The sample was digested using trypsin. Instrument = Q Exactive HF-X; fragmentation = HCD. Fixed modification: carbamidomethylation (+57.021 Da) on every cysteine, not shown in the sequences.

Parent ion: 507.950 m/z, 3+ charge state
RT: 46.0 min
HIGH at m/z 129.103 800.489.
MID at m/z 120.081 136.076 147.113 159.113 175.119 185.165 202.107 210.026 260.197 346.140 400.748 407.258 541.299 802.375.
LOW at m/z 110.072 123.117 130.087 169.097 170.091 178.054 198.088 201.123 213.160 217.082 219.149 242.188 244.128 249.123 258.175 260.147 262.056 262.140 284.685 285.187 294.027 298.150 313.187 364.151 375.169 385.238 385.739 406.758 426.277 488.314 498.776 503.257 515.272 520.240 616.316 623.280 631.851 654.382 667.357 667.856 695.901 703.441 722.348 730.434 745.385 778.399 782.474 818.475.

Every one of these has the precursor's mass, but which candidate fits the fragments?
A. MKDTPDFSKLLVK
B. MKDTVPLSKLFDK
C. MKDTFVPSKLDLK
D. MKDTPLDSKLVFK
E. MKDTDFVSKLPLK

Pick C, MKDTFVPSKLDLK. Matched b and y ions stand at 5 for A, 6 for B, 12 for C, 5 for D and 6 for E.

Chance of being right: 99%
Peak identities:
y1-H2O+: 129.103
y7+: 800.489
y2+: 260.197
imm. F: 120.081
y1+: 147.113
int. PSKLD: 541.299
b7-NH3+: 802.375
int. DTF-H2O: 346.140
y7++: 400.748
b5+: 623.280
int. DTF: 364.151
y1-NH3+: 130.087
y6+: 703.441
int. PSKLDL: 654.382
int. PSK: 313.187
b3+: 375.169
y12++: 695.901
y7-H2O+: 782.474
b6+: 722.348
b2+: 260.147
y11++: 631.851
y4+: 488.314
y2-H2O+: 242.188